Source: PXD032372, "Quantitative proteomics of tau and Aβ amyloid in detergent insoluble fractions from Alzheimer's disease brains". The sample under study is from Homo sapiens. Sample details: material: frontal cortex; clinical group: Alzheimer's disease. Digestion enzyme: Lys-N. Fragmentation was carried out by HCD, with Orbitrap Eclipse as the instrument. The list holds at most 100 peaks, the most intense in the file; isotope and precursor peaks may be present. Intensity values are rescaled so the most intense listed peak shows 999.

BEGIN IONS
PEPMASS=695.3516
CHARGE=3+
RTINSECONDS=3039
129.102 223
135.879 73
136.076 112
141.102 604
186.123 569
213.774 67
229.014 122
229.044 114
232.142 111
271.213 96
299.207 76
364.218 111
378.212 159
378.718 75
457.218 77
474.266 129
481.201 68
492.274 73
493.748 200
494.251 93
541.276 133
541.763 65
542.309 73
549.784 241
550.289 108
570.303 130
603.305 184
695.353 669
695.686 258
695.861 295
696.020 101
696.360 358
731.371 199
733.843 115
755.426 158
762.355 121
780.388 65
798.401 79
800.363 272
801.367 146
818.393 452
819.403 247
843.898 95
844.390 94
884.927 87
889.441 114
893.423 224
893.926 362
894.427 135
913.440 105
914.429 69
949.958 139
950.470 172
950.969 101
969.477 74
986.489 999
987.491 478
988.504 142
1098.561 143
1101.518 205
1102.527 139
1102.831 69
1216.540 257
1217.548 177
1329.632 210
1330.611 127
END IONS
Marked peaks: 232.142 y2 +RG, 474.266 y4 +IE, 603.305 y5 +E, 731.371 y6 +Q, 818.393 y7 +S, 889.441 y8 +A, 986.489 y9 +P, 493.748 y9++, 1101.518 y10 +D, 1216.540 y11 +D, 1329.632 y12 +L, 733.843 y13++ +H, 762.355 y14++ +G, 843.898 y15++ +Y, 893.423 y16++ +V, 949.958 y17++ +I, 186.123 b1 +[Carbamidomethyl]-K, 299.207 b2 +I, 755.426 b6, 378.212 b6++, 492.274 b8++ +LD, 1098.561 b9 +D, 549.784 b9++, 969.477 y9-NH3, 884.927 y16-NH3++, 141.102 b2-H2O++, 541.276 b9-NH3++, 271.213 a2, 695.353 parent+++, 457.218 int. VYGH, 481.201 int. HLDD, 136.076 immonium Y, 494.251 y9++ 13C, 550.289 b9++ 13C, 695.686 parent+++ 13C, 696.020 parent+++ 13C2, 819.403 y7 13C, 893.926 y16++ 13C, 894.427 y16++ 13C2, 987.491 y9 13C, 1102.527 y10 13C, 1217.548 y11 13C
What it could be:
1) [Carbamidomethyl]-KIVYGHLDDPASQEIERG [0.50]
2) K[Carbamidomethyl]IVYGHLDDPASQEIERG [0.35]
Localization is not certain.
From protein: Aconitate hydratase, mitochondrial (ACO2, Q99798)
Location: 68-85